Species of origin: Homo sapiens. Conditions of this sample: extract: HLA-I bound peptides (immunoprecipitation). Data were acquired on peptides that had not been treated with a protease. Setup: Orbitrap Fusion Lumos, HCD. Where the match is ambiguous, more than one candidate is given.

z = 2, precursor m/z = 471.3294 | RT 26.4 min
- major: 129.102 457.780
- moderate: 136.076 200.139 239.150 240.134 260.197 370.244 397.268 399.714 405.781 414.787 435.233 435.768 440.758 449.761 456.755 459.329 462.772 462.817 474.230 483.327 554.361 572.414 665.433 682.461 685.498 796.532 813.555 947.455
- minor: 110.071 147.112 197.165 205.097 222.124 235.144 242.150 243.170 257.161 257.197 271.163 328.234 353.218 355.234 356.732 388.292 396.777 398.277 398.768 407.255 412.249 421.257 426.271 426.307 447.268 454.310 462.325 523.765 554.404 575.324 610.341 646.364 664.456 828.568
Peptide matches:
1) KQLIAKKI (very strong)
Mods: none; Error: +1.0 ppm; Matched intensity: 49%; Cleavages seen: 7 of 7; From protein: Sterol O-acyltransferase 1 (SOAT1, P35610); Residues: 45-52; Order not shown by the fragments: none
Assigned peaks:
200.14: internal AK
239.15: b2-H2O
240.13: b2-NH3
242.15: internal QL
243.17: y2-NH3
257.16: b2
257.20: internal KK
260.20: y2
328.23: internal AKK
353.22: b3-NH3
355.23: internal QLI
370.24: b3
388.29: y3
396.78: b7-H2O^2
397.27: b7-NH3^2
398.77: y7-NH3^2
405.78: b7^2
426.27: internal QLIA
426.31: internal LIAK
459.33: y4
462.33: prec-H2O^2
462.82: prec-NH3^2
483.33: b4
554.36: b5
572.41: y5
664.46: b6-H2O
665.43: b6-NH3
682.46: b6
685.50: y6
796.53: y7-NH3
813.56: y7